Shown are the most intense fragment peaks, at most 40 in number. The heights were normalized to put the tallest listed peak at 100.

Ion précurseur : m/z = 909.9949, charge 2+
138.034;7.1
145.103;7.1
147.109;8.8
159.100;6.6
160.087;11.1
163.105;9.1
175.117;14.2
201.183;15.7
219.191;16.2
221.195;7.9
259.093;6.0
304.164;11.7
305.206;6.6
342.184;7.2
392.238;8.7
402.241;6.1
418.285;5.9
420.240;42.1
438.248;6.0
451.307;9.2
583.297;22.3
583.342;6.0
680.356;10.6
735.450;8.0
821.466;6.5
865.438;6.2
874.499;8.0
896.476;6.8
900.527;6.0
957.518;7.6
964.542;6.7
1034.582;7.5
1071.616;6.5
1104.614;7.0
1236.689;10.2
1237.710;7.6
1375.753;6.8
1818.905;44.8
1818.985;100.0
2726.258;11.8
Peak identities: {"a1": 392.238, "b1": 420.240, "b2": 583.297, "b3": 680.356, "y8": 1236.689, "prec": 1818.985}
Leading candidate: [+304.2054]-DYPPFIEAMK[+304.2054] (confidence 0.90)
Modified residues: an iTRAQ 8-plex tag on the N-terminus and an iTRAQ 8-plex tag on K10
Elemental formula: C71[13C]14H131N17[15N]2O22S
Calculated mass: 1817.9847 Da
Precursor error: -5.2 ppm
Matched intensity: 38%
Backbone bonds with an ion: 3 of 9
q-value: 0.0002
Source protein: Amine oxidase (Ahy_B03g068718, A0A445AAM6)
Position in protein: 231-240
Observed mass: 1817.975 Da
Stretches of unproven order: P4-K10

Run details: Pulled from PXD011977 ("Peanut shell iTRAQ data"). Sample from Arachis hypogaea. Proteomic identification and quantitation of peanut shells under different treatment conditions. Samples were iTRAQ-labelled, pooled into two multiplexed sets, and each set was separated into high-pH reversed-phase fractions analysed by LC-MS/MS. Experimental condition: run type: fraction series; material: shell; extract: high-pH reversed-phase peptide fraction; itraq channels: mixed treatment conditions. Peptides were generated by digestion with trypsin. Instrument | TripleTOF 5600.